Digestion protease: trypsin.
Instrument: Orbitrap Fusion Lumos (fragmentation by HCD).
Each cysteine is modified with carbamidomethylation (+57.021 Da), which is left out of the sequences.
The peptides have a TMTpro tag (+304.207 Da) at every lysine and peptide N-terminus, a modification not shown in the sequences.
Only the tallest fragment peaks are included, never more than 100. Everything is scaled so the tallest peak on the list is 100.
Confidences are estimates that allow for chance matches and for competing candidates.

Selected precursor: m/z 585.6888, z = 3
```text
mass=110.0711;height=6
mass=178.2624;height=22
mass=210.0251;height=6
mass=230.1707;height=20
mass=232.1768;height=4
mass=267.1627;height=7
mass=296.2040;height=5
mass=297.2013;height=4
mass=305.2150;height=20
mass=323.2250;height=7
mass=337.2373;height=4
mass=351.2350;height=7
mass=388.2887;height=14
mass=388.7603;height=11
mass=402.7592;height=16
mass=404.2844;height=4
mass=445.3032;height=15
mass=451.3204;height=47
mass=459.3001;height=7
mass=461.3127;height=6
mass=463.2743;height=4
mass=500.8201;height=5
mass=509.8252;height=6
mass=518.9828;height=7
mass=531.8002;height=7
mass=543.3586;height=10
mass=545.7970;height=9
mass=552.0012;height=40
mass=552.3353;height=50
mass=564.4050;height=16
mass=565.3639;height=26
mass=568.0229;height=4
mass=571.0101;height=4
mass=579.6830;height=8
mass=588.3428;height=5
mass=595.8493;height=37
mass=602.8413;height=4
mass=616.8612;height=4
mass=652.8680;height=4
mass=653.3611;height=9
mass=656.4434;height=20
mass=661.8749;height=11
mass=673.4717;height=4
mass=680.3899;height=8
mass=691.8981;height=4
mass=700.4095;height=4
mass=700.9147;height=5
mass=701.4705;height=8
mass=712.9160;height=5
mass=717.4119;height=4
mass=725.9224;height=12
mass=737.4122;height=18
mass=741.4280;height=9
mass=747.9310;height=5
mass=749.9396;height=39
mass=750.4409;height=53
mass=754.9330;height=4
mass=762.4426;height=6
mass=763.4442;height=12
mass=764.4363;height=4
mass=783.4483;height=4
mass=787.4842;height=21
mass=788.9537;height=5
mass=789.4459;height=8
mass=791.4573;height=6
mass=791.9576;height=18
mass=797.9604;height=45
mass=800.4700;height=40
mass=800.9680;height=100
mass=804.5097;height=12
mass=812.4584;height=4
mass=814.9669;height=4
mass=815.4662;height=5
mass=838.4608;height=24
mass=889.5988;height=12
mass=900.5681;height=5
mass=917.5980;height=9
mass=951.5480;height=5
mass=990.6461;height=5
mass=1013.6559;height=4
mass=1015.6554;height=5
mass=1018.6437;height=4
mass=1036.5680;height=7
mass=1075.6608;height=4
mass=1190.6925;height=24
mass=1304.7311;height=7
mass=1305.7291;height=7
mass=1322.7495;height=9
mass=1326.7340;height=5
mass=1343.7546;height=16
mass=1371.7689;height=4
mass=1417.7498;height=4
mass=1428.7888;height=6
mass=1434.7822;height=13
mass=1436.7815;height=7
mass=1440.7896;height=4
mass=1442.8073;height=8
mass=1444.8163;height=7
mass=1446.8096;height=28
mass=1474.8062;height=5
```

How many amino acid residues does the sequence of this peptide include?
Number of residues: 10.

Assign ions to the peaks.
305.2150 = intact tag; 337.2373 = b3(2+); 402.7592 = b4(2+); 451.3204 = y1; 459.3001 = b5(2+); 461.3127 = b1; 500.8201 = b6-H2O(2+); 509.8252 = b6(2+); 543.3586 = b2-NH3; 565.3639 = y2; 579.6830 = precursor-H2O(3+); 595.8493 = b8(2+); 652.8680 = b9(2+); 656.4434 = b3-NH3; 673.4717 = b3; 680.3899 = y3; 737.4122 = y4; 787.4842 = b4-NH3; 804.5097 = b4; 838.4608 = y5; 889.5988 = a5; 900.5681 = b5-NH3; 917.5980 = b5; 951.5480 = y6; 990.6461 = a6; 1018.6437 = b6; 1075.6608 = b7; 1190.6925 = b8; 1304.7311 = b9; 1305.7291 = b9+i

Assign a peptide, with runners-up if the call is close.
{"RVIMITGDNK": "99%"}

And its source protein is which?
Sarcoplasmic/endoplasmic reticulum calcium ATPase 1 (Atp2a1, Q8R429), residues 620 to 629 (not unique: other genes encoding it, 1).

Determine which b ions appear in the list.
b1, b3, b4, b5, b6, b7, b8 and b9.

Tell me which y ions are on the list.
y1, y2, y3, y4, y5 and y6.